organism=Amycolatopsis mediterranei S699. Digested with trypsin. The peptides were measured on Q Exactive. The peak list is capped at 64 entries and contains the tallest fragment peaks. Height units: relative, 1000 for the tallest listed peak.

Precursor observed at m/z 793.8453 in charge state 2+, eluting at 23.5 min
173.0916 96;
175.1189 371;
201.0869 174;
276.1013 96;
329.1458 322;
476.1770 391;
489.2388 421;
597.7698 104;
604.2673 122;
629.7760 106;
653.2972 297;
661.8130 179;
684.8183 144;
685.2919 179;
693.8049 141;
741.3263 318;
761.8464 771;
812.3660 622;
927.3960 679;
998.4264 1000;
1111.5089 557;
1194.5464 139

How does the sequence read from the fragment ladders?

A neutral mass of 1585.676 Da follows from the precursor at m/z 793.8453 with charge 2+.

We read the y series from the C-terminus, starting from water plus a proton (19.018):
y1 175.1189: +156.1011 = R
y? 489.2388: +314.1199 = a gap consistent with Q + W
y? 604.2673: +115.0285 = D
y? 741.3263: +137.0590 = H
y? 812.3660: +71.0397 = A
y? 927.3960: +115.0300 = D
y? 998.4264: +71.0304 = A
y? 1111.5089: +113.0825 = L/I
From: last y ion; to: whole peptide (MH+); difference: 475.17 = a gap of unknown composition

Here is the b series, read from the N-terminus and starting from a proton (1.007):
b2 201.0869: +200.0796 = a gap consistent with A + E
b3 329.1458: +128.0589 = Q
b4 476.1770: +147.0312 = M(+15.99)

These singly charged ions give only part of the sequence: {200.0796}QM(+15.99)LADAHD{314.1199}R. Read L as L or I.

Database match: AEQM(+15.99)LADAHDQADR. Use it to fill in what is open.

AE accounts for the 200.0796 gap (calc. 200.080).
QAD accounts for the 314.1199 gap (calc. 314.123).
Calculated mass 1585.679 Da; observed 1585.676 Da.

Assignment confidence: 99%
Ion assignments: {"998.43": "y9", "761.85": "parent-CH4SO++", "927.40": "y8", "812.37": "y7", "1111.51": "y10", "489.24": "y4", "476.18": "b4", "175.12": "y1", "329.15": "b3", "741.33": "y6", "685.29": "y12-NH3++", "201.09": "b2", "693.80": "y12++", "1194.55": "y11-CH4SO", "604.27": "y5", "629.78": "y11++", "276.10": "int(QM(+15.99))", "173.09": "a2"}